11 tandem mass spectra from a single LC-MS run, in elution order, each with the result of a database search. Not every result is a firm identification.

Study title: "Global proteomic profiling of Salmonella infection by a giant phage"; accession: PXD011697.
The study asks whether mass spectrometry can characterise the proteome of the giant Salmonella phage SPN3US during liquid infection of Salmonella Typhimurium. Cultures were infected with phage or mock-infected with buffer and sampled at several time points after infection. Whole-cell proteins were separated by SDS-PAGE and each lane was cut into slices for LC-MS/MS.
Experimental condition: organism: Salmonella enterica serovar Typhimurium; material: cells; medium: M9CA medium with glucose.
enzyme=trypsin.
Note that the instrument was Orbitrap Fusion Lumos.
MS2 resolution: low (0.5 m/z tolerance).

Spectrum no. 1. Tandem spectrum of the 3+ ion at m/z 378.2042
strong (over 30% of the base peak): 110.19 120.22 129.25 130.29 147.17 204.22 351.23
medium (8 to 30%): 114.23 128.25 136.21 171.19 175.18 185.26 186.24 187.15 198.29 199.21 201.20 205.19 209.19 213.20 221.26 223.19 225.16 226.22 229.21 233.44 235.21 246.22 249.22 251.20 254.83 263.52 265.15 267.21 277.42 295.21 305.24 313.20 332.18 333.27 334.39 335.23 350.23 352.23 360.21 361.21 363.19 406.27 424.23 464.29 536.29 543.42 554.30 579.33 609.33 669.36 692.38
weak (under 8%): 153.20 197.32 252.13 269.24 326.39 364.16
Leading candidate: [Delta:H(2)C(2)]-DGNKLDLFGK
Certainty: fairly confident
Precursor error: -1.5 ppm
Assigned peaks: y2 204.22 | imm(F) 120.22 | y3 351.23 | y1 147.17 | y5 579.33 | y4 464.29 | b6 669.36 | b6^2 335.23 | b4-17 424.23 | b5 554.30 | b3 313.20 | y3+i 352.23 | y6 692.38 | b5-18 536.29 | b4^2 221.26 | b6-18^2 326.39

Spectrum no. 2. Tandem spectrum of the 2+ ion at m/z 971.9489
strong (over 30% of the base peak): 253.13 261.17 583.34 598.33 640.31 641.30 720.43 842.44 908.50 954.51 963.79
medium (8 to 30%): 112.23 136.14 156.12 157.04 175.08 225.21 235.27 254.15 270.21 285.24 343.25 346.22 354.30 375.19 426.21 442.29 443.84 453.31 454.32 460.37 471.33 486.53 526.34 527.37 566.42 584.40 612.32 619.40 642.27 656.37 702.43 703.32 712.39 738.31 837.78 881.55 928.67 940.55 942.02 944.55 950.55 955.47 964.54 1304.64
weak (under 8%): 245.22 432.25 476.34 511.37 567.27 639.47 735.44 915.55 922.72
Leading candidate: RLPTDFNEGASN[Deamidated]NTYSR
Certainty: leaning
Alternatives: RLPTDFNEGASNN[Deamidated]TYSR (doubtful)
These differ only in where the modification sits.
Assigned peaks for the first candidate: y5 640.31 | precursor-17^2 963.79 | b5 583.34 | y7 842.44 | y11-18^2 598.33 | b2-17 253.13 | y1 175.08 | b5+i 584.40 | b6-18 712.39 | a6 702.43 | y1-18 157.04 | b5-17 566.42 | y4 526.34 | b2 270.21 | y6-17 or y13^2 738.31 | imm(Y) 136.14 | y2-17 245.22

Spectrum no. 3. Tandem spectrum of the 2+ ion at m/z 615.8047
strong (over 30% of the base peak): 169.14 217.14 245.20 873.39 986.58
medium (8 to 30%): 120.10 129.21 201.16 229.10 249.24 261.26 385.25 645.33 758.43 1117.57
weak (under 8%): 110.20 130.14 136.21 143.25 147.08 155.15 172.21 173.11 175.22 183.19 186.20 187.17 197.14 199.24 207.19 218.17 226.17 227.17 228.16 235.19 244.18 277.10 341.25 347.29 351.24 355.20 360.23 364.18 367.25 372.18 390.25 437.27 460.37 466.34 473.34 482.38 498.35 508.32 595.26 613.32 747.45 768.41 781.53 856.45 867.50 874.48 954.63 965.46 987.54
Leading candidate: IMIDLDGT[Dehydrated]ENK
Certainty: tentative
Alternatives: IMIDLD[Dehydrated]GTENK (doubtful); IMIDLDGTE[Dehydrated]NK (doubtful)
These differ only in where the modification sits.
Assigned peaks for the first candidate: a2 217.14 | y9 986.58 | y8 873.39 | b2 245.20 | y7 or b7 758.43 | y2 261.26 | y6 645.33 | y1-18 129.21 | y10 1117.57 | y9+i 987.54 | b2-18 227.17 | y8+i 874.48 | y1 147.08 | y8-17 856.45 | y3 390.25 | y3-18 372.18 | y8^2 437.27 | y2-17 244.18

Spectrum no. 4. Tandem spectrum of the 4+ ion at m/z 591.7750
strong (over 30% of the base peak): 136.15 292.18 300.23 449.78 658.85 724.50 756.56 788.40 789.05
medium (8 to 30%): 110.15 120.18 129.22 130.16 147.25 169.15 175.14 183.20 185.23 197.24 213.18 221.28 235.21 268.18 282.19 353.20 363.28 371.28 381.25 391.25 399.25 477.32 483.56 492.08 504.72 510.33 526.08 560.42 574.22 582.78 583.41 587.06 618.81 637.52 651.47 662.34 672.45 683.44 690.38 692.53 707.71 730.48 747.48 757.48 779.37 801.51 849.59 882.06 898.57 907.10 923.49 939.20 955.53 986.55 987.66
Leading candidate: AGYVPDSVPLEHHM[Oxidation]FGMM[Dioxidation]LGK
Certainty: doubtful
Alternatives: AGYVPDSVPLEHHM[Oxidation]FGM[Dioxidation]MLGK (doubtful); AGYVPDSVPLEHHMFGM[Dioxidation]M[Oxidation]LGK (doubtful)
These differ only in where the modification sits.
Assigned peaks for the first candidate: imm(Y) 136.15 | y13^2 788.40 | b3 292.18 | y17^3 658.85 | y3-17 300.23 | b2 or y1-18 129.22 | y16^2 939.20 | b7 690.38 | b4 391.25 | y17^2 987.66 | y1 147.25 | y10^2 618.81 | imm(H) 110.15 | y11^2 or b18^3 683.44 | imm(F) 120.18

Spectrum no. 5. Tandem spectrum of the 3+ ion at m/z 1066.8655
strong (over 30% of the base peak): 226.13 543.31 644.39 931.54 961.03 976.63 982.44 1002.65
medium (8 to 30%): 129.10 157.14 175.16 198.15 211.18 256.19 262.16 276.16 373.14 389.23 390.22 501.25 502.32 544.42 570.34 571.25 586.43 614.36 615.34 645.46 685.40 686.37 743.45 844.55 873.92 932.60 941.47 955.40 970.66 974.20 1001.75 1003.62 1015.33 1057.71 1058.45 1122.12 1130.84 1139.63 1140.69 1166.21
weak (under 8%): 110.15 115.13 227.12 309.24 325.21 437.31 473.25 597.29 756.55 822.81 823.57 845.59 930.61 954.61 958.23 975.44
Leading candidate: GVVPQM[Oxidation]QLAQQGSLTAW[Dioxidation]SEHASTVTPALSR
Certainty: leaning
Assigned peaks: y10 1002.65 | y5 543.31 | y9 931.54 | y6 644.39 | y9+i 932.60 | y10+i 1003.62 | b2 157.14 | y16^2 873.92 | y11^2 570.34 | y5+i 544.42 | a2 129.10 | y1 175.16 | y11 1139.63 | y6+i 645.46 | y7 743.45 | y8 844.55 | b3 256.19 | y2 262.16 | y11+i 1140.69 | imm(H) 110.15 | a4 325.21 | y15^2 822.81 | y8+i 845.59 | b7 756.55

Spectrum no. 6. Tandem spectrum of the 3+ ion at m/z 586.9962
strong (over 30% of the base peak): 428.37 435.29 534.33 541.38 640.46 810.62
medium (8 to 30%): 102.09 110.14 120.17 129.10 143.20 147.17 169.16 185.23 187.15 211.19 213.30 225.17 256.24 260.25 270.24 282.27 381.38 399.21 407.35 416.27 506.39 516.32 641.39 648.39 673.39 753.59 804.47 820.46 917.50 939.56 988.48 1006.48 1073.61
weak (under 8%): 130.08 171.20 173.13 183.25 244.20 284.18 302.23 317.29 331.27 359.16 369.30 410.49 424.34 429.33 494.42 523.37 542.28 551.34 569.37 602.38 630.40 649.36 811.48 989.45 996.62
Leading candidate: HSPLVNN[Deamidated]GEGLVLPALK
Certainty: fairly confident
Elemental formula: C79H131N21O24; Precursor error: -0.5 ppm
Assigned peaks: y4 428.37 | y6 640.46 | y5 541.38 | y8 810.62 | b5 534.33 | b4 435.29 | b2 225.17 | b10 1006.48 | b6 648.39 | b5-18 516.32 | y7 753.59 | b8 820.46 | y1 147.17 | y2 260.25 | b10-18 988.48 | y1-18 129.10 | a5 506.39 | imm(H) 110.14 | y9 939.56 | y6+i 641.39 | b6+i 649.36 | y4+i 429.33 | b6-18 630.40 | y3 331.27 | b11-18^2 551.34 | y5-18 523.37 | y5+i 542.28 | y10 996.62

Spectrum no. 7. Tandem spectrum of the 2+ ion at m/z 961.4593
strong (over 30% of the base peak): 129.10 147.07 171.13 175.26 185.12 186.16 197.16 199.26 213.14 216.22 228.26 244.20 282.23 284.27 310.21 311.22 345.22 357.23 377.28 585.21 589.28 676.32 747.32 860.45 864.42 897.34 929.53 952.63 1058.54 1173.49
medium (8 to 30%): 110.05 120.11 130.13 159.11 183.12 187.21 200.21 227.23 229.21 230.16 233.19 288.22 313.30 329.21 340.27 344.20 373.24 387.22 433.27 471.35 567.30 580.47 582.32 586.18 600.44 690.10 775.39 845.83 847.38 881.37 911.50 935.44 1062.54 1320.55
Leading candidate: [Acetyl]-KGEMNFDVVIASPDAMR
Certainty: tentative
Assigned peaks: y7 747.32 | y8 860.45 | precursor-18^2 952.63 | y3 377.28 | y10 1058.54 | y11 1173.49 | y1 175.26 | b3 357.23 | y6 676.32 | y5 589.28 | b5-17 585.21 | b7 864.42 | b1 171.13 | b2 228.26 | y2-18 288.22 | b7-17 847.38 | imm(F) 120.11 | a8 935.44 | b4-17 or y9-18^2 471.35 | y12 1320.55 | b9 1062.54 | a3 329.21 | b3-17 340.27

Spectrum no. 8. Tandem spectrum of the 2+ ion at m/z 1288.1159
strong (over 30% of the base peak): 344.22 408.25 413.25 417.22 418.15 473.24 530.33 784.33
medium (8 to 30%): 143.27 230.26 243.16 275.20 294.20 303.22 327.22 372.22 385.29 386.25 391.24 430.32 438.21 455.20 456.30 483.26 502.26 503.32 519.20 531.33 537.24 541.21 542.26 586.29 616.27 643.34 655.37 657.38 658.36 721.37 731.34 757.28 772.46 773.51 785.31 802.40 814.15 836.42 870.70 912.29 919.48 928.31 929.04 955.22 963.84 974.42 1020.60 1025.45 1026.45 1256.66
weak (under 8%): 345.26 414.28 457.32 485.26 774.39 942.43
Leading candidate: C[Pyro-carbamidomethyl]VGIQNEQLVHHDIIDAIENM[Oxidation]K
Certainty: leaning
Assigned peaks: b7 784.33 | y3 408.25 | b4 413.25 | y4 537.24 | a4 385.29 | y6 721.37 | b6 655.37 | b7+i 785.31 | b5 541.21 | b9 1025.45 | y2 294.20 | b2 243.16 | b9+i 1026.45 | y7 836.42 | b8 912.29 | y4-18 519.20 | b4+i 414.28

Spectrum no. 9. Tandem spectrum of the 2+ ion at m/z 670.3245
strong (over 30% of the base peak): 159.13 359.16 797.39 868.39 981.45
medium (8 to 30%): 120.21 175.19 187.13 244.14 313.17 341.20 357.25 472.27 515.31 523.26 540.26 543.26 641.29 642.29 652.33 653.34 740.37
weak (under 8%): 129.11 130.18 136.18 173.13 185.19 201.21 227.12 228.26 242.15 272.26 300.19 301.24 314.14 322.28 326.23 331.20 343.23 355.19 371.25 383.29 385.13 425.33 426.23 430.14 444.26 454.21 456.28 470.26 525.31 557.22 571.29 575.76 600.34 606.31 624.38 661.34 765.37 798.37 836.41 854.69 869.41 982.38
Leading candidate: DGWLAGVTW[Dioxidation]FR
Certainty: fairly confident
Elemental formula: C63H86N16O17; Precursor error: -0.9 ppm
Assigned peaks: y7 868.39 | y6 797.39 | imm(W) 159.13 | b3 359.16 | y8 981.45 | y4 641.29 | b4 472.27 | b3-18 341.20 | y5 740.37 | imm(F) 120.21 | y4+i 642.29 | y3-17 523.26 | y1 175.19 | y3 540.26 | a5 515.31 | b5 543.26 | y7+i 869.41 | y6+i 798.37 | precursor-18^2 661.34 | y2 322.28 | y8+i 982.38 | a3 331.20 | b2 173.13 | a4 444.26 | y4-17 624.38 | b6 600.34 | b4-18 454.21 | b5-18 525.31

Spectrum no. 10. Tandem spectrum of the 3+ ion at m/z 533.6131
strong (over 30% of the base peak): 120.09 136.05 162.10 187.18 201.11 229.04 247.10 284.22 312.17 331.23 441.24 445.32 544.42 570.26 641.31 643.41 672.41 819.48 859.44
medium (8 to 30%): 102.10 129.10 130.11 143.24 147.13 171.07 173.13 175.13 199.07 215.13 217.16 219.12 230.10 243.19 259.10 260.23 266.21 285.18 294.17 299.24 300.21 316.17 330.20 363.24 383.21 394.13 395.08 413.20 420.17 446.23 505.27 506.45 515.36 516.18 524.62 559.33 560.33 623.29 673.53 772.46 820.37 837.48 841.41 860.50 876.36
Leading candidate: no confident match

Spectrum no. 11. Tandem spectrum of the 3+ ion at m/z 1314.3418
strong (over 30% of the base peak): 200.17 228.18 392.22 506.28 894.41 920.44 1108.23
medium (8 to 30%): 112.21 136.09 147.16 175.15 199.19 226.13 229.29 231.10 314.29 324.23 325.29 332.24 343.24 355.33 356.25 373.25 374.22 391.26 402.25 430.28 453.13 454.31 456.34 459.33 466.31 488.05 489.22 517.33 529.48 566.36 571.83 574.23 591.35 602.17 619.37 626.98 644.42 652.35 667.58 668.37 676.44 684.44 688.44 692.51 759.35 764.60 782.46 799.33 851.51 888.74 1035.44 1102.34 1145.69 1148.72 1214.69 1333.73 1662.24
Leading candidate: NLYDLPPEEAKEIPQVAGSLEEALNALDLDREFLK as its M+1 isotope
Certainty: leaning
Alternatives: NLYDLPPEEAKEIPQ[Deamidated]VAGSLEEALNALDLDREFLK (doubtful)
The 1 Da shift has two readings: isotope or deamidation.
Assigned peaks for the first candidate: b4 506.28 | a2 200.17 | b2 228.18 | y30^3 1108.23 | y7 920.44 | y5 692.51 | b3 391.26 | a5 591.35 | b5 619.37 | imm(Y) 136.09 | y20^2 1102.34 | y22^2 1214.69 | y11^2 667.58 | a6 688.44 | y1 147.16 | y15^2 888.74 | b3-17 374.22 | y31^3 1145.69 | y9 1148.72 | b10^2 571.83 | b3-18 373.25 | y11 1333.73